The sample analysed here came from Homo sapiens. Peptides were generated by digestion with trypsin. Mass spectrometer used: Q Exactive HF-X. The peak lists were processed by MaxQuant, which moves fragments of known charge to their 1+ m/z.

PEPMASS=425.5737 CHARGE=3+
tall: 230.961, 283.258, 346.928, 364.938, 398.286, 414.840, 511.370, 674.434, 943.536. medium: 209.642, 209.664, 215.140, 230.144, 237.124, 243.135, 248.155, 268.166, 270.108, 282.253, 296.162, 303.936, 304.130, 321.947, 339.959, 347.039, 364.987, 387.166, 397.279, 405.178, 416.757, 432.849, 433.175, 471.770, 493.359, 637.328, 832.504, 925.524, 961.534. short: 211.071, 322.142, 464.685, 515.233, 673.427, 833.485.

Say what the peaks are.
283.258 (y2 +K(+4)K(+4)), 398.286 (y3 +D), 511.370 (y4 +I), 674.434 (y5 +Y), 832.504 (y7 +GT), 416.757 (y7(2+)), 493.359 (y4-H2O), 943.536 (y8-H2O), 296.162 (b3-H2O), 304.130 (GTY-H2O internal), 322.142 (GTY internal)

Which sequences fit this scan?
1. EAIEGTYIDK(+4)K(+4) (near certain)

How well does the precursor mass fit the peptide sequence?
The calculated m/z is 425.5741, so the error is -1.0 ppm.

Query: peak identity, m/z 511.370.
Ion: y4. m/z: 511.370. Corresponds to the last 4 residues (IDKK), charge 1+.

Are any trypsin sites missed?
Count: 0.